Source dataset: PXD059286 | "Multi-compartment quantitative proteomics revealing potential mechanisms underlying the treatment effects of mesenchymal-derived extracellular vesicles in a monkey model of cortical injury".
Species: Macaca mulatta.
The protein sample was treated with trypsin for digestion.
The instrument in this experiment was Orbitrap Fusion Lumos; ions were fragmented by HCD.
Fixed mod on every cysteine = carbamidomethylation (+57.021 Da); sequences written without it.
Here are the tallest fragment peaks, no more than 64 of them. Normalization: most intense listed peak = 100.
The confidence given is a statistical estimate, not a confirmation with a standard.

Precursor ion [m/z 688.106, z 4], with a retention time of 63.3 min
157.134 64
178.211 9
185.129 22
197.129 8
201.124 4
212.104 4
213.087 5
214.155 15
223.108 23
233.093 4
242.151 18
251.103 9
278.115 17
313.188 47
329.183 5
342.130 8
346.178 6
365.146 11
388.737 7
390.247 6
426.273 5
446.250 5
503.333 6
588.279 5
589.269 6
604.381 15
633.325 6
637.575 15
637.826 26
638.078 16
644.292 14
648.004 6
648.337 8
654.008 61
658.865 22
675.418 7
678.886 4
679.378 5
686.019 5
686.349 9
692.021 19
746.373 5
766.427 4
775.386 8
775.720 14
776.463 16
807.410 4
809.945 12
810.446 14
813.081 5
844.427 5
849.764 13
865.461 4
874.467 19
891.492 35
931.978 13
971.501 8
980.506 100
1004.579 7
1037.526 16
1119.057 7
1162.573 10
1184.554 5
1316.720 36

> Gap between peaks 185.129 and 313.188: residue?
Spacing 128.059 -> glutamine (Q), residue mass 128.059.

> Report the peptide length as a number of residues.
A total of 25 residues.

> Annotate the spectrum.
390.247  y3 +KSR
503.333  y4 +L
604.381  y5 +T
675.418  y6 +A
776.463  y7 +T
388.737  y7(2+)
891.492  y8 +D
446.250  y8(2+)
1004.579  y9 +I
1316.720  y12 +PNT
658.865  y12(2+)
766.427  y14(2+) +SK
809.945  y15(2+) +S
874.467  y16(2+) +E
931.978  y17(2+) +D
980.506  y18(2+) +P
654.008  y18(3+)
1037.526  y19(2+) +N
692.021  y19(3+)
1119.057  y20(2+) +Y
746.373  y20(3+)
1162.573  y21(2+) +S
775.386  y21(3+)
813.081  y22(3+) +L
185.129  b2 +AI
313.188  b3 +Q
426.273  b4 +L
865.461  y16-18(2+)
971.501  y18-18(2+)
157.134  a2
201.124  int LS
212.104  int NP
213.087  int PD
214.155  int IQ-28
223.108  int SY-28
233.093  int SY-18
242.151  int IQ
251.103  int SY
278.115  int YN
329.183  int QLS
342.130  int PDE
365.146  int SYN
644.292  int PDESSK
775.720  y21(3+)+i
810.446  y15(2+)+i

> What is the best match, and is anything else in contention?
AIQLSYNPDESSKPNTIDTATLKSR
Confidence in the match: near certain, 99%

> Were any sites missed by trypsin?
No cut occurred after K23, so the count is 1.

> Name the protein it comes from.
Fibrinogen gamma chain (EGK_16177, F6UYY8), residues 89 to 113 (shared; other genes: 1).

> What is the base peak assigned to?
m/z 980.506 is identified as y18(2+), representing the last 18 residues (PDESSKPNTIDTATLKSR), charge 2+.